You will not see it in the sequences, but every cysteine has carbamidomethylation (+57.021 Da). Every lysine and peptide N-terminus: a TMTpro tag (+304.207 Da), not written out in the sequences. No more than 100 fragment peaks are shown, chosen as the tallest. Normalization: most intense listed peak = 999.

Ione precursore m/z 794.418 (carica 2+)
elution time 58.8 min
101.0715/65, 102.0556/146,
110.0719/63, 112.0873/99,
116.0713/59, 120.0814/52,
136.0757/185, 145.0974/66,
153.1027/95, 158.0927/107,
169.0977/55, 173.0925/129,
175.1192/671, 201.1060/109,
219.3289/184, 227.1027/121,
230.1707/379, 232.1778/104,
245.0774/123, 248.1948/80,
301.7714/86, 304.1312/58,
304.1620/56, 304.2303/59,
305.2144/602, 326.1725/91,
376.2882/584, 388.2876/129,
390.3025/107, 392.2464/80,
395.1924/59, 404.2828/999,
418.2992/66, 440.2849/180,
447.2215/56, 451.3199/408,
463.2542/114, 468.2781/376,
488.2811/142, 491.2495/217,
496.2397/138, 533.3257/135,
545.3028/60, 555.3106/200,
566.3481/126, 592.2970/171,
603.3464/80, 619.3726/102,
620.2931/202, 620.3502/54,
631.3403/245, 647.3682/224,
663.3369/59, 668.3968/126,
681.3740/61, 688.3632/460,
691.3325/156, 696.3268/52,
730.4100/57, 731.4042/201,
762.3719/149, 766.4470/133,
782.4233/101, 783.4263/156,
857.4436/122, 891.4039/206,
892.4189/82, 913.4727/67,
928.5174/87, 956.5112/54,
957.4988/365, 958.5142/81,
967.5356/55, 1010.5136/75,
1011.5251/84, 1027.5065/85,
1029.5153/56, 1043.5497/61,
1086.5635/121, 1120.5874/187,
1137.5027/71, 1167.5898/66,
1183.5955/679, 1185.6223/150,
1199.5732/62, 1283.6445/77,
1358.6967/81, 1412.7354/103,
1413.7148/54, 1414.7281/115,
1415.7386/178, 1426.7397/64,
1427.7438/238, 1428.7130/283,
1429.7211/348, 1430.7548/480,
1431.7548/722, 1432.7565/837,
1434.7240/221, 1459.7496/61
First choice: YYPEVSLQER, confident
Mods: only the fixed ones | Formula: C66[13C]7H111N15[15N]2O22 | Calculated monoisotopic mass: 1586.8265 Da | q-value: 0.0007
Assigned peaks:
  101.0715 immonium Q
  102.0556 immonium E
  112.0873 immonium R-NH3
  136.0757 immonium Y
  158.0927 y(1)-NH3
  175.1192 y(1)
  304.1620 y(2)
  305.2144 intact tag
  440.2849 a(1)
  468.2781 b(1)
  545.3028 y(4)
  603.3464 a(2)
  631.3403 b(2)
  731.4042 y(6)
  857.4436 b(4)
  956.5112 b(5)
  957.4988 y(8)
  1043.5497 b(6)
  1413.7148 b(9)

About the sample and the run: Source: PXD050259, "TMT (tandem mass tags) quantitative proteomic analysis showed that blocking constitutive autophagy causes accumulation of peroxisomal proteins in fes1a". Derived from Arabidopsis thaliana. Sample conditions: material: seedlings; medium: MS solid medium. For digestion, trypsin was used. Fragmentation: HCD; instrument: Q Exactive HF.